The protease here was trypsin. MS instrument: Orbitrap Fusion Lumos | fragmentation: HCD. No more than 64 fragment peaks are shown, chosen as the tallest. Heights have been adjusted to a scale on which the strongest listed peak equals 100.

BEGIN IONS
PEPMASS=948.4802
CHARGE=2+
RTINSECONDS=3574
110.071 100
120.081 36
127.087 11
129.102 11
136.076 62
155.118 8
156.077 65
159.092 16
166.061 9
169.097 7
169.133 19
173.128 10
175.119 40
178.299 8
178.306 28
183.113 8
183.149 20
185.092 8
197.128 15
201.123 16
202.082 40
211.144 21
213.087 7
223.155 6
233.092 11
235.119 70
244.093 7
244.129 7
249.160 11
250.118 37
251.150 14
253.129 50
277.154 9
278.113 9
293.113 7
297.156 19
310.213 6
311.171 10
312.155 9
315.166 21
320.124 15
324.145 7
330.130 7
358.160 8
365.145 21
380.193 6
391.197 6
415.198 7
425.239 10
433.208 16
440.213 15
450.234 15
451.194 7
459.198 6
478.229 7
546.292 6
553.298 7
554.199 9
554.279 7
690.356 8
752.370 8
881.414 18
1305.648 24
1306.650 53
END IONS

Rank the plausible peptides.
{"LSNYLPLVDELYWDR": "99%"}

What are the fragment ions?
136.076 = imm(Y), 159.092 = imm(W), 173.128 = a2, 175.119 = y1, 183.113 = b2-H2O, 201.123 = b2, 297.156 = b3-H2O, 310.213 = PLV internal, 315.166 = b3, 358.160 = DEL internal, 365.145 = SNY internal, 391.197 = NYL internal, 425.239 = PLVD internal, 450.234 = a4, 459.198 = y3-NH3, 478.229 = b4, 554.279 = PLVDE internal, 752.370 = y5, 881.414 = y6, 1305.648 = y10